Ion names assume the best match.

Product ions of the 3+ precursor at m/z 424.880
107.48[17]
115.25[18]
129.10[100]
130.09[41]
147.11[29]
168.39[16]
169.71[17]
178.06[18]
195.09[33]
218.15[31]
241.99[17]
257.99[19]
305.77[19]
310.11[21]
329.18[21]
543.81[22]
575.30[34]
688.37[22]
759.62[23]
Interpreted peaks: 129.10: y1-H2O, 130.09: y1-NH3, 147.11: y1, 195.09: b2, 218.15: y2, 310.11: b3, 329.18: y3-H2O, 575.30: y5
Best hit: GHDM(+15.99)KIEVEAK
Certainty: near certain
Modifications: oxidation on M4 | Calculated mass: 1271.6180 Da | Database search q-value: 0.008 | Protein match: Pregnancy zone protein (Pzp, Q61838) | Location: 314-324 | Organism: Mus musculus | Observed mass: 1271.618 Da

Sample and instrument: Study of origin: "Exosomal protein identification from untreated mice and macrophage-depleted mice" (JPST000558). Sample: Mus musculus. Sample conditions: material: plasma-derived exosomes; treatment: macrophage depletion. The peptides result from digestion with trypsin. Source instrument: Q Exactive.